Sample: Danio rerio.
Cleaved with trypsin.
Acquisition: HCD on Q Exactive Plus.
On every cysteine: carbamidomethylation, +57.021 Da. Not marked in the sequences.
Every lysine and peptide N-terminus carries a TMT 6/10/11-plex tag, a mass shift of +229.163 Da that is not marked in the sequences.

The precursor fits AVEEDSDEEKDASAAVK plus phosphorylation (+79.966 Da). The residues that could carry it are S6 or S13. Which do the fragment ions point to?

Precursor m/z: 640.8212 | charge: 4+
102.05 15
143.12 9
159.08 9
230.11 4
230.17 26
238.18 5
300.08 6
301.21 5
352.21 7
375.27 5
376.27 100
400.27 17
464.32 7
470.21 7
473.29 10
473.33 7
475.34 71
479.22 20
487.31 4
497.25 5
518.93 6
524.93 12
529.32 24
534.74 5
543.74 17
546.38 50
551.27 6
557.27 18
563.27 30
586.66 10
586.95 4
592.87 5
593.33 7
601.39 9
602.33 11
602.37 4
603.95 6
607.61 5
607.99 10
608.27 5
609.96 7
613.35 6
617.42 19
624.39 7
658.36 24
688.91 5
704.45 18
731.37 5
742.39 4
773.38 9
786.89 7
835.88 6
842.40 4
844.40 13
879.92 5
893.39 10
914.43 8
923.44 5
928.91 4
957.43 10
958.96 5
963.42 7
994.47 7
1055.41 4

Judged by y8²⁺ at 624.39, y5 at 704.45 and b11²⁺ at 893.39, the fit is to S6 and not to S13. The modified residue is S6: AVEEDS[Phospho]DEEKDASAAVK.

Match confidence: 99%
Peak annotations:
376.27 y1
475.34 y2
546.38 y3
230.17 tag ion
658.36 b4
529.32 b3
617.42 y4
704.45 y5
400.27 b2
102.05 imm(E)
844.40 b11-H3PO4²⁺
602.33 int(EKD)
957.43 b7-H3PO4
473.29 int(KD)
893.39 b11²⁺
159.08 int(AS)
773.38 b5
624.39 y8²⁺
963.42 b13-H2O²⁺
786.89 b10-H3PO4²⁺
994.47 b15-H3PO4²⁺
835.88 b10²⁺
879.92 b12-H3PO4²⁺
301.21 b1
731.37 int(DEEK)
238.18 y2²⁺
688.91 y9²⁺
958.96 b14-H3PO4²⁺
923.44 b13-H3PO4²⁺
487.31 int(EK)
1055.41 b7
230.11 int(ASA)
928.91 b12²⁺
842.40 b6-H3PO4